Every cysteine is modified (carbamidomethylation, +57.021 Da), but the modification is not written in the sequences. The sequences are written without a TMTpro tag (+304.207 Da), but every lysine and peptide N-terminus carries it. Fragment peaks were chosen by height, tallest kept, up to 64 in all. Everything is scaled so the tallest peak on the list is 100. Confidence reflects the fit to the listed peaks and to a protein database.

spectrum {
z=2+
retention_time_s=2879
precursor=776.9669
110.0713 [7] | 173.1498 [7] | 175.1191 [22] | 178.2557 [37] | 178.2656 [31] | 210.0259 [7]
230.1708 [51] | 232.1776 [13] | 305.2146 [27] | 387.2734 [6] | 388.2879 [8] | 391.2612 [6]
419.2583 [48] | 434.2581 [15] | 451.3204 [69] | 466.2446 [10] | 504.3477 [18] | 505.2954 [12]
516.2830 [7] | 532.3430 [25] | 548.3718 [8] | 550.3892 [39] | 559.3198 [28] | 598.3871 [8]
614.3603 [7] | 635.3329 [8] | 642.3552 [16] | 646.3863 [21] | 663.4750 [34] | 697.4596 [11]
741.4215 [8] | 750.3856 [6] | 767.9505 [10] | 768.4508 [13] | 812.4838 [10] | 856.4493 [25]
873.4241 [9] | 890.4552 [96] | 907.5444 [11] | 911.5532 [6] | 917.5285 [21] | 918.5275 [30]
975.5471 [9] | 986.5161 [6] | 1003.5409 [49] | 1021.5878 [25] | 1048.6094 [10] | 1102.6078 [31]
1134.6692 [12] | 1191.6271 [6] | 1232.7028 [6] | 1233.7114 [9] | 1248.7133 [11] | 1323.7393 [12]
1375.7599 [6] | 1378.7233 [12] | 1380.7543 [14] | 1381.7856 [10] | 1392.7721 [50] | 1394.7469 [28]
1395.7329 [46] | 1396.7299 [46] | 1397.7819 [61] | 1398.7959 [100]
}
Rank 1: NINEDIVK, probability 99%
Modified residues: only the fixed ones | Chemical formula: C56[13C]14H119N13[15N]4O21 | Error: +4.8 ppm | Explained intensity: 39% | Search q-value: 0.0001 | Source protein: Caveolin-3 (Cav3, P51637) | Position in protein: 31-38 | Species: Mus musculus
Peak assignments: y1 +K (451.3204), y2 +V (550.3892), y3 +I (663.4750), y5 +ED (907.5444), y6 +N (1021.5878), y7 +I (1134.6692), b1 +N (419.2583), b2 +I (532.3430), b3 +N (646.3863), b5 +ED (890.4552), b6 +I (1003.5409), b7 +V (1102.6078), b5-NH3 (873.4241), b6-NH3 (986.5161), a1 (391.2612), a2 (504.3477), a6 (975.5471), precursor-NH3(2+) (768.4508), whole tag (305.2146)

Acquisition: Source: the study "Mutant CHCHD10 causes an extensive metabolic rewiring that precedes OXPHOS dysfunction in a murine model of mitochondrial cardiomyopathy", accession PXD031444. Derived from Mus musculus. Sample conditions: material: heart. Peptides were generated by digestion with trypsin. Acquired on Orbitrap Fusion Lumos with HCD.